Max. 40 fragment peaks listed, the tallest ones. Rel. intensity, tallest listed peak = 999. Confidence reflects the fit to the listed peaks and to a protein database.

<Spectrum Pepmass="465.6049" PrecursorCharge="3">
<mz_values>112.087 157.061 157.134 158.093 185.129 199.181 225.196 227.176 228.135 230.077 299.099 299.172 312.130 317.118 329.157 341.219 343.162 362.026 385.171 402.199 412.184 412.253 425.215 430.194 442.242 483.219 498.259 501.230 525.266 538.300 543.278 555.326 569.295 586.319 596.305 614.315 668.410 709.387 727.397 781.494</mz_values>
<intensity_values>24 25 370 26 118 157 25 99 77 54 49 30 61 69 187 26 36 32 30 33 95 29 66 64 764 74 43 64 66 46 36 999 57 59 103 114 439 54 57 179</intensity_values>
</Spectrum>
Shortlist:
1. ALSDGGLLILLN[Ammonia-loss]GR, probability 0.70
Measured neutral mass: 1393.793 Da
Labelled peaks:
- 329.157: y3
- 442.242: y4
- 555.326: y5
- 668.410: y6
- 781.494: y7
- 185.129: b2
- 501.230: b6
- 614.315: b7
- 727.397: b8
- 158.093: y1-NH3
- 312.130: y3-NH3
- 425.215: y4-NH3
- 538.300: y5-NH3
- 483.219: b6-H2O
- 596.305: b7-H2O
- 709.387: b8-H2O
- 157.134: a2
- 586.319: a7
- 199.181: internal LL-CO
- 227.176: internal LL
- 228.135: internal GGL
- 230.077: internal DGG
- 341.219: internal GGLL
- 343.162: internal DGGL
- 112.087: R-NH3 immonium

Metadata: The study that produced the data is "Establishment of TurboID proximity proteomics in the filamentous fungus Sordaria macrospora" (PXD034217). This sample is of Sordaria macrospora origin. Recorded for this sample: material: mycelium; medium: Sordaria Westergaard's medium with 50 nM biotin and 40 mg/L arginine; time: 4 days growth; treatment: biotin boost 10 µM, 30 min; extract: biotin affinity purification (Strep-Tactin). Protease used: trypsin. Instrument = Q Exactive HF. Fragment peaks have been charge-reduced to 1+ wherever their charge could be determined.